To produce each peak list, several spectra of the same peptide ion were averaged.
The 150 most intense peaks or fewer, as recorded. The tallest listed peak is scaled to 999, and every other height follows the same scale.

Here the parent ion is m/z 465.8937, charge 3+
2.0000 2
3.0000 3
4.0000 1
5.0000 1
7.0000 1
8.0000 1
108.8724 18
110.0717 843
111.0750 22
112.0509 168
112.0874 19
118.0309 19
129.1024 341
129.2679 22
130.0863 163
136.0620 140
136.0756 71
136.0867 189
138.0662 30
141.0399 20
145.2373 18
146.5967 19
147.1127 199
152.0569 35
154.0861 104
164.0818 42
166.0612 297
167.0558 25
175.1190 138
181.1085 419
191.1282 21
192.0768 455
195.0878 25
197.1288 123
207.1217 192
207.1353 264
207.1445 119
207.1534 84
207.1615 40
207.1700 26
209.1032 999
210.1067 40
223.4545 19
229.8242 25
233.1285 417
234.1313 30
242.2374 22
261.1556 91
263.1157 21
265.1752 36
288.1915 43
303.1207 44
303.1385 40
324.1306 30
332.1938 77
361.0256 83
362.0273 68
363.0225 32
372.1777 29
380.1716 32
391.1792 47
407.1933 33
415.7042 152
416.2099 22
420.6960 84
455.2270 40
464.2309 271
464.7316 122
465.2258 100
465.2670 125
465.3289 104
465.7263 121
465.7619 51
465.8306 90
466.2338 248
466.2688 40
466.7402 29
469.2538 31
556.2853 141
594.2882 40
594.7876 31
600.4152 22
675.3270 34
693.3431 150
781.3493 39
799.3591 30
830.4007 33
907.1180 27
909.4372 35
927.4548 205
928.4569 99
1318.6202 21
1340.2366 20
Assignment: AHPYPHHSHANK 99%
Explained intensity: 42%
Protein: Glutathione-regulated potassium-efflux system ancillary protein KefF (kefF, P0A754)
Position in protein: 7-18
Peak annotations: {"209.10": "b2", "110.07": "imm H", "181.11": "a2", "129.10": "y1-H2O", "147.11": "y1", "130.09": "y1-NH3", "415.70": "y7++", "693.34": "y6", "556.29": "y5", "261.16": "y2", "420.70": "b7++", "332.19": "y3", "136.08": "imm Y", "210.11": "b2 isotope", "594.29": "y10++", "675.33": "y6-H2O", "407.19": "y7-NH3++", "830.40": "y7", "469.25": "y4", "594.79": "y10++ isotope", "372.18": "int PHH", "111.08": "imm H isotope", "416.21": "y7++ isotope"}

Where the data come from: The sample is from Escherichia coli. For these spectra the fragmentation method was HCD.